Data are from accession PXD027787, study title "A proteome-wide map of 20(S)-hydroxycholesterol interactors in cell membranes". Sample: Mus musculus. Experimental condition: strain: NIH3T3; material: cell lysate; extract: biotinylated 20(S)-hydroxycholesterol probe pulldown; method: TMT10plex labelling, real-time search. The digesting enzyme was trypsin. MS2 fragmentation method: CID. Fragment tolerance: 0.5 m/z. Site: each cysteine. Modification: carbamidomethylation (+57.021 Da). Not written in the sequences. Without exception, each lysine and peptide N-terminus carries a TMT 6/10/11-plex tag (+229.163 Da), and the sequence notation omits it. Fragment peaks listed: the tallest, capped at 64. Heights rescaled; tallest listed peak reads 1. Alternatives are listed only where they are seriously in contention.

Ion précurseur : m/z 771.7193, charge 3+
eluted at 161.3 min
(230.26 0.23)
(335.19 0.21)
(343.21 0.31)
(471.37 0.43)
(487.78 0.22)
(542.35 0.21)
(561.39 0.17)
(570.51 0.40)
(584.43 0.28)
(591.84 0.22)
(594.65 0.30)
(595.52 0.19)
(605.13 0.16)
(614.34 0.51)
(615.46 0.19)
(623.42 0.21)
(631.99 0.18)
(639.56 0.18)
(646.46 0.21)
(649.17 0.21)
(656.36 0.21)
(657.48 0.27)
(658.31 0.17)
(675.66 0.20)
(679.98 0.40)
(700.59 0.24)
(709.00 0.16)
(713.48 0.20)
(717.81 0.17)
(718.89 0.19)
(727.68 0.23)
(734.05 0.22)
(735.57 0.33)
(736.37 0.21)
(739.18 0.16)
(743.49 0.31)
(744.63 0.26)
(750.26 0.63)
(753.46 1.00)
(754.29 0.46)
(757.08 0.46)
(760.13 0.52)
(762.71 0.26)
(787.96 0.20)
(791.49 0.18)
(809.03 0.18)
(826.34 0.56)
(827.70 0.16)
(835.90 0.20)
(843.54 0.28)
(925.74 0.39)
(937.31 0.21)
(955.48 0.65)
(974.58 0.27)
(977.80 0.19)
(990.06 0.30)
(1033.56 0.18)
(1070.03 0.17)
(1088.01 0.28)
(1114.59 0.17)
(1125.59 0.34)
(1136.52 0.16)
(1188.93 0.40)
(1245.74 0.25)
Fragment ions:
335.19  y2
739.18  y5
826.34  y6
955.48  y7
1125.59  y9
343.21  b1
584.43  b3
974.58  b6
1188.93  b8
1245.74  b9
623.42  b9^2
679.98  b10^2
787.96  b12^2
925.74  b14^2
990.06  b15^2
1070.03  b16^2
713.48  b4-18
735.57  b11-18^2
ID: LLQFQDLTGIESM[+15.9949]EQCR
Confidence in the match: high, 99%
Modifications: oxidation on M13
Molecular formula: C95[13C]4H162N25[15N]O33S2
Calculated monoisotopic mass: 2312.1344 Da
Share of listed intensity explained: 31%
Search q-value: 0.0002
From protein: FAS-associated factor 2 (Faf2, Q3TDN2)
Protein positions: 17-33
Taxon: Mus musculus
Measured neutral mass: 2312.136 Da